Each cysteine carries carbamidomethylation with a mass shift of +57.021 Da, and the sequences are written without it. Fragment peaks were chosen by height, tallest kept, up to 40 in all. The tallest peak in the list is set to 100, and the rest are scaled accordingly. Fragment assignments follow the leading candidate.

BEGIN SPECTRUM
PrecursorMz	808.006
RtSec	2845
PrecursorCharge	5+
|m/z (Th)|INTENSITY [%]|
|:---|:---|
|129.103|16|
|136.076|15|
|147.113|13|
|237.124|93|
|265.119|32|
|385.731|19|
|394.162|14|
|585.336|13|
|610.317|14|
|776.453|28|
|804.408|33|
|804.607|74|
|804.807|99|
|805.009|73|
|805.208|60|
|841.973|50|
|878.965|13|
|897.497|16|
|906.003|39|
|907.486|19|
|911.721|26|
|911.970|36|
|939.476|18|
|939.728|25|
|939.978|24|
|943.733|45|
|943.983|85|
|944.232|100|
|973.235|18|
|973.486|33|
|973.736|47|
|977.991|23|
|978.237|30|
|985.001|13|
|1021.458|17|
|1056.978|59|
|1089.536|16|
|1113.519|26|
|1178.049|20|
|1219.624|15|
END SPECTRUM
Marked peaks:
ion	m/z
y(1)-18	129.103
imm. Y	136.076
y(1)	147.113
a(2)	237.124
b(2)	265.119
y(7)^2	385.731
b(3)	394.162
y(5)	585.336
y(14)^2	776.453
precursor-18^5	804.408
precursor-17^5	804.607
precursor-17^5+i	804.807
precursor-17^5+2i	805.009
precursor-17^5+3i	805.208
y(15)^2	841.973
y(16)-17^2	897.497
y(16)^2	906.003
b(17)^2	1021.458
b(18)^2	1056.978
b(28)^3	1089.536
b(19)^2	1113.519
Candidate: TYEMSASDTRQRQEWTAAIQMAIRLQAEGKTSLHK
P(correct): 90%
Molecular formula: C171H279N53O56S2
Theoretical neutral mass: 4035.0055 Da
Matched intensity: 57%
Taxon: Homo sapiens

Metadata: The sample was sourced from Homo sapiens. Protease for the digest: trypsin. Fragmentation = HCD.